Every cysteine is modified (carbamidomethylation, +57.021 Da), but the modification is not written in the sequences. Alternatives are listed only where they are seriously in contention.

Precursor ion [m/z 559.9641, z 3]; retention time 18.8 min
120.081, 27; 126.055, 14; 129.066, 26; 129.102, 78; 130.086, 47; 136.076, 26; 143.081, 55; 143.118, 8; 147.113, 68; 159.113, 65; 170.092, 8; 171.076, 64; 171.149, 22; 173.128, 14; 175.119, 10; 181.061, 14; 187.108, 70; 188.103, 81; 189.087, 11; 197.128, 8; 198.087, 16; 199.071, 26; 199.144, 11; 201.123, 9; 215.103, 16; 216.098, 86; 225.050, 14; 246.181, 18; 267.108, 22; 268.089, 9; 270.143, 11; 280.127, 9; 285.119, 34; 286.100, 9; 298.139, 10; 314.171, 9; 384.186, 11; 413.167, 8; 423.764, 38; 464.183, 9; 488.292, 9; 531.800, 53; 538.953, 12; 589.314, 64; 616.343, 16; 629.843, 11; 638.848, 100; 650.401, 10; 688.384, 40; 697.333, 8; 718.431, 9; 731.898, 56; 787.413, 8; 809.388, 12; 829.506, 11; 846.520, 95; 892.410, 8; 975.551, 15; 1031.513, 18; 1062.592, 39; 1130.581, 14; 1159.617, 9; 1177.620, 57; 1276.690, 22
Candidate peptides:
- NTSVVDSEPVRFTVK (confidence 0.99)
Elemental formula: C73H120N20O25
Calculated monoisotopic mass: 1676.8733 Da
Backbone bonds with an ion: 9 of 14
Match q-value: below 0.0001
Protein match: Nexilin (NEXN, Q0ZGT2)
Matched peaks: 147.113 y1 +K | 246.181 y2 +V | 650.401 y5 +RFT | 846.520 y7 +PV | 423.764 y7^2+ | 1062.592 y9 +SE | 531.800 y9^2+ | 1177.620 y10 +D | 589.314 y10^2+ | 1276.690 y11 +V | 638.848 y11^2+ | 688.384 y12^2+ +V | 731.898 y13^2+ +S | 216.098 b2 +NT | 129.102 y1-H2O | 130.086 y1-NH3 | 1159.617 y10-H2O | 629.843 y11-H2O^2+ | 198.087 b2-H2O | 199.071 b2-NH3 | 285.119 b3-H2O | 286.100 b3-NH3 | 384.186 b4-H2O | 188.103 a2 | 159.113 SV-CO internal | 171.076 TS-H2O internal | 171.149 VV-CO internal | 173.128 TV-CO internal | 187.108 SV internal | 189.087 TS internal | 197.128 PV internal | 199.144 VV internal | 201.123 TV internal | 215.103 VD internal | 314.171 VVD internal | 120.081 Imm-F

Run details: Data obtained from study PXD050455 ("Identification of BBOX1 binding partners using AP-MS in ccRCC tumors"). Organism: Homo sapiens. Recorded for this sample: material: cell-derived xenograft tumor; extract: HA-agarose immunoprecipitate, tryptic digest. Enzymatic digestion was performed using trypsin. Instrument = Q Exactive HF; fragmentation = HCD.